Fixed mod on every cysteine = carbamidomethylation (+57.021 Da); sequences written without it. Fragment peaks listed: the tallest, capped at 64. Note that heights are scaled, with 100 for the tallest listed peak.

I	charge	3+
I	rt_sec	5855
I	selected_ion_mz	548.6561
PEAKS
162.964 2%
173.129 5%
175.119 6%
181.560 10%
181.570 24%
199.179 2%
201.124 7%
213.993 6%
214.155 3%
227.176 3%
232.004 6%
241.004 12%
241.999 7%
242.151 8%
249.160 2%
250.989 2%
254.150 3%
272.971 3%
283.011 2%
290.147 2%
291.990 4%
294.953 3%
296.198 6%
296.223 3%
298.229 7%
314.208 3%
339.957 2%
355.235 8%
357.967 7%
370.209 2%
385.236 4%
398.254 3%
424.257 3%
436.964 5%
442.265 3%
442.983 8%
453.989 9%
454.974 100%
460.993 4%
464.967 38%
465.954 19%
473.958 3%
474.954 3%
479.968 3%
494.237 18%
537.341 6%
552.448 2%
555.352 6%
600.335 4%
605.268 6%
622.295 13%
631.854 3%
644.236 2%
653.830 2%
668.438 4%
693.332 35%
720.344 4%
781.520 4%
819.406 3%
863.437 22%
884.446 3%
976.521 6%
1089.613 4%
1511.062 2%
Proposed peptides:
* ISILQLLK(ac)AQGFDR [98%]
Molecular formula: C75H126N20O21
Precursor error: +3.5 ppm
Bonds covered: 10 of 13
Protein match: Transcription initiation factor TFIID subunit 3 (TAF3, Q12297)
Taxon: Saccharomyces cerevisiae
Measured neutral mass: 1642.946 Da
Residues the ladder does not order: I1-S2, L4-Q5, G11-F12
Peak assignments: a2 = 173.13, y1 = 175.12, b2 = 201.12, y2 = 290.15, b3-18 = 296.20, b3 = 314.21, int. ILQ = 355.24, int. K(ac)AQ = 370.21, int. SILQ = 442.27, y4 = 494.24, b5-18 = 537.34, b5 = 555.35, y10-18^2+ = 600.34, y5-17 = 605.27, y5 = 622.30, b6 = 668.44, y6 = 693.33, b7 = 781.52, y7 = 863.44, y8 = 976.52, y9 = 1089.61

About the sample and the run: The sample was obtained from Saccharomyces cerevisiae. Experimental condition: material: cells; medium: medium lacking leucine and uracil. Digested with trypsin. Precursors were fragmented using HCD; instrument: Orbitrap Eclipse.